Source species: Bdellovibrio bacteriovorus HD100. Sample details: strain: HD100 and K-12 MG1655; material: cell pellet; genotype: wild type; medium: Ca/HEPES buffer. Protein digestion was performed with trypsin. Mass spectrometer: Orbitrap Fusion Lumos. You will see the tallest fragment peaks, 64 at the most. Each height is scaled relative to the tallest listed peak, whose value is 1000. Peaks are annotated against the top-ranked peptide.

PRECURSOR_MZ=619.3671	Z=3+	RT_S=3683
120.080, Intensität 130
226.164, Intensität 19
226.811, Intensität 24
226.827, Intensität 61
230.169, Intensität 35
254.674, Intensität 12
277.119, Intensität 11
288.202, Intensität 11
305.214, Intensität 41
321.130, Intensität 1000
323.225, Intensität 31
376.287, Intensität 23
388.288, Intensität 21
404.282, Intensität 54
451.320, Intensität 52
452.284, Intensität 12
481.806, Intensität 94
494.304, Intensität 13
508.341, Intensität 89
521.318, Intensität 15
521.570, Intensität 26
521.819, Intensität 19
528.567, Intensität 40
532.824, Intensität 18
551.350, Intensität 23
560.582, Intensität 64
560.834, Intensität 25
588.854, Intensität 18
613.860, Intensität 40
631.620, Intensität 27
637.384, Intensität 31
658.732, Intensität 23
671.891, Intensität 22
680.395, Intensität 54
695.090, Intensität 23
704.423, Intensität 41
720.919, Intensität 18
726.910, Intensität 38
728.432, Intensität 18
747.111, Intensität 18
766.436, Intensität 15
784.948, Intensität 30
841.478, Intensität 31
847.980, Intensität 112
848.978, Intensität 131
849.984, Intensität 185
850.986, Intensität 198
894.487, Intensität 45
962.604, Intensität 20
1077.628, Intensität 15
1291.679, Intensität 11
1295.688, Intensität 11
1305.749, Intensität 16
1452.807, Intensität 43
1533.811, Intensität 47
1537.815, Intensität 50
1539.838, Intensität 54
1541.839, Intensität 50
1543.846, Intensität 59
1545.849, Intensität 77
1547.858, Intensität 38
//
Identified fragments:
288.202 → y2 +IR
962.604 → y5 +K[TMTpro]NQ
481.806 → y5++
1077.628 → y6 +D
588.854 → y7++ +V
1305.749 → y8 +E
1452.807 → y9 +F
726.910 → y9++
404.282 → b1 +[TMTpro]-V
551.350 → b2 +F
680.395 → b3 +E
894.487 → b5 +VD
720.919 → b7++ +K[TMTpro]N
784.948 → b8++ +Q
376.287 → a1
120.080 → imm. F
305.214 → tag ion
Matches:
1. [TMTpro]-VFEVDK[TMTpro]NQIR (prob. 99%)
Mods: a TMTpro tag on the N-terminus and a TMTpro tag on K6
Elemental formula: C71[13C]14H140N18[15N]4O23
Calculated mass: 1855.0813 Da
Precursor error: -1.0 ppm
Intensity explained: 19%
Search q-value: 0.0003
Protein match: ABC transporter, ATP-binding protein (Bd1414, Q6MN48)
Residues: 515-524
Protein's organism: Bdellovibrio bacteriovorus